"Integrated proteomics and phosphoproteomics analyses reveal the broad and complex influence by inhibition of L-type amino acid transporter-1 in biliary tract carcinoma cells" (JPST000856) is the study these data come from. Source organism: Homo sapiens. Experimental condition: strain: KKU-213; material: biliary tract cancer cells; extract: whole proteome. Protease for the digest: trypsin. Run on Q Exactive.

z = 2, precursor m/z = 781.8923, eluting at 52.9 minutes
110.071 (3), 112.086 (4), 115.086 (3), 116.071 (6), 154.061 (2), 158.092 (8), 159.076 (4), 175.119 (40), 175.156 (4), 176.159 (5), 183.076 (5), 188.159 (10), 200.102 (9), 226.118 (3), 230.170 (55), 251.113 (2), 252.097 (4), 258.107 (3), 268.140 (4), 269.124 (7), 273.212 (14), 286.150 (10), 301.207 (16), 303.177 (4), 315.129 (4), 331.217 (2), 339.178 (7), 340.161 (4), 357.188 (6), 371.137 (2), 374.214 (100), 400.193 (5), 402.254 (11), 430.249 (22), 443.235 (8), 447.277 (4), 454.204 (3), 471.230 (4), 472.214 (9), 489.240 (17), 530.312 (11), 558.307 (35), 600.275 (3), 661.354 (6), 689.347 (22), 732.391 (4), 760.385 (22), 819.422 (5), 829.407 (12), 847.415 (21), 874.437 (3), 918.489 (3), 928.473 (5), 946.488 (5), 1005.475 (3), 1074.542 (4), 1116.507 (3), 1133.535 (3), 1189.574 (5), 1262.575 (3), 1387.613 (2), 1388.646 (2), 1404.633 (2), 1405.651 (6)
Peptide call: [TMT6plex]-AEQMASVQN[Deamidated]AQR (very high)
Modified residues: a TMT 6/10/11-plex tag on the N-terminus and deamidation on N9
Chemical formula: C60[13C]4H108N19[15N]O23S
Precursor error: -1.3 ppm
Intensity explained: 83%
Bond coverage: 11 of 11
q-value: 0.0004
Protein's organism: Homo sapiens
Residues the ladder does not order: none
Assignments: y1 at 175.119 | y2 at 303.177 | y3 at 374.214 | y4 at 489.240 | y8 at 874.437 | y9 at 1005.475 | y10 at 1133.535 | y11 at 1262.575 | b1 at 301.207 | b2 at 430.249 | b3 at 558.307 | b4 at 689.347 | b5 at 760.385 | b6 at 847.415 | b7 at 946.488 | b8 at 1074.542 | b9 at 1189.574 | y1-NH3 at 158.092 | y2-NH3 at 286.150 | y3-NH3 at 357.188 | y4-H2O at 471.230 | y4-NH3 at 472.214 | y5-NH3 at 600.275 | y10-NH3 at 1116.507 | b6-H2O at 829.407 | b7-H2O at 928.473 | a1 at 273.212 | a2 at 402.254 | a3 at 530.312 | a4 at 661.354 | a5 at 732.391 | a6 at 819.422 | a7 at 918.489 | int(AS) at 159.076 | int(AQ) at 200.102 | int(EQ) at 258.107 | int(QN[Deamidated]A) at 315.129 | Imm-R-NH3 at 112.086 | whole tag at 230.170